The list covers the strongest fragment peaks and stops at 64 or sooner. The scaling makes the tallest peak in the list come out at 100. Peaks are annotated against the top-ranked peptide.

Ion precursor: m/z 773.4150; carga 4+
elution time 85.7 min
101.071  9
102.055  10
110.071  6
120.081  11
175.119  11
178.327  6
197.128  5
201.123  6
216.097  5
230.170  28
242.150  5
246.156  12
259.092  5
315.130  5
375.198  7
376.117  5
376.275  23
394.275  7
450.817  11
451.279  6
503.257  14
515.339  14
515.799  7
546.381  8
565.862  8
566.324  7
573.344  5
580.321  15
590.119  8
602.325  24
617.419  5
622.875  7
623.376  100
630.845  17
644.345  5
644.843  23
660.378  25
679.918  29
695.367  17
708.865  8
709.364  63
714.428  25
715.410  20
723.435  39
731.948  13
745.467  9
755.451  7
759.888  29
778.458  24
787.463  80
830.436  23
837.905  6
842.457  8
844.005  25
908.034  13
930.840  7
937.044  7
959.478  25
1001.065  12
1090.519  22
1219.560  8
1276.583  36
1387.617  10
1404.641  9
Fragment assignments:
175.119: y1 +R
246.156: y2 +A
375.198: y3 +E
503.257: y4 +Q
602.325: y5 +V
715.410: y6 +I
830.436: y7 +D
959.478: y8 +E
1090.519: y9 +M
1219.560: y10 +E
1276.583: y11 +G
1404.641: y12 +Q
394.275: b2^2 +[+229.1629]-K[+229.1629]K[+72.0211]
450.817: b3^2 +L
515.339: b4^2 +E
565.862: b5^2 +T
623.376: b6^2 +D
679.918: b7^2 +I
723.435: b8^2 +S
787.463: b9^2 +Q
844.005: b10^2 +I
908.034: b11^2 +Q
1001.065: b13^2 +GE
1387.617: y12-NH3
714.428: b8-H2O^2
778.458: b9-H2O^2
201.123: int. IS
216.097: int. SQ
242.150: int. QI
315.130: int. QGE
376.117: int. MED
101.071: immonium Q
102.055: immonium E
230.170: cleaved tag
Proposed peptide: [+229.1629]-K[+229.1629]K[+72.0211]LETDISQIQGEMEDIVQEAR (prob. 75%); none of these (prob. 25%)

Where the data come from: Taxon: Mus musculus. Experimental condition: strain: C57BL/6J; material: quadriceps muscle; extract: TiO2 phosphopeptide enrichment (acetyl-lysine flow-through); sex: female; mixed groups: young, aged, aged + Corylin, pooled reference. Cleavage enzyme: trypsin. Data were collected on Orbitrap Fusion Lumos.